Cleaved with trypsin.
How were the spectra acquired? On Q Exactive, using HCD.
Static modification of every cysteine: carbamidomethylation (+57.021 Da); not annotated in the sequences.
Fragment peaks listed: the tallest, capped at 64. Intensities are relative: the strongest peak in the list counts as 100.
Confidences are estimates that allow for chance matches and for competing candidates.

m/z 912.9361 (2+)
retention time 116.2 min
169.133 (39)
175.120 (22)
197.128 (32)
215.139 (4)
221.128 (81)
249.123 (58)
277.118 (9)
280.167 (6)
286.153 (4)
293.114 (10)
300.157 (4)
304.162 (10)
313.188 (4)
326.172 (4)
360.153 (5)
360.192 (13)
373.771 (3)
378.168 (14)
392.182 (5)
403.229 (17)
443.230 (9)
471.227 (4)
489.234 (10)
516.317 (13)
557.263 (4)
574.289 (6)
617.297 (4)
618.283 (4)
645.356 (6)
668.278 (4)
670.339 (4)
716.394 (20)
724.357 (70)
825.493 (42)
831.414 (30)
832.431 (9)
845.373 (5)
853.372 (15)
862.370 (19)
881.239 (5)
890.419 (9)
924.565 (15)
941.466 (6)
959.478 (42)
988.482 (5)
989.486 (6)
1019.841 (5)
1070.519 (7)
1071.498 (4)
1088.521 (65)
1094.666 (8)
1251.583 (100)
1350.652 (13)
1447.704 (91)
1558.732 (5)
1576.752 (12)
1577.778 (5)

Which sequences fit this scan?
TFEPVYEQDAEIVER [confident, 99%]

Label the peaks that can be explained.
y10 at 1251.58, y12 at 1447.70, a2 at 221.13, y12++ at 724.36, y9 at 1088.52, b2 at 249.12, y8 at 959.48, internal-PV-CO at 169.13, internal-PV at 197.13, y7 at 831.41, y1 at 175.12, y6 at 716.39, y3 at 403.23, b3 at 378.17, y11 at 1350.65, internal-PVY at 360.19, y4 at 516.32, y13 at 1576.75, internal-EPVY at 489.23, y2 at 304.16, internal-YE at 293.11, internal-FE at 277.12, y9-H2O at 1070.52, b5 at 574.29, y5 at 645.36, y8-H2O at 941.47, y13-H2O at 1558.73, internal-VYE at 392.18, b3-H2O at 360.15, y9-NH3 at 1071.50, y2-H2O at 286.15, internal-EPV at 326.17

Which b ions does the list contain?
b2, b3 and b5.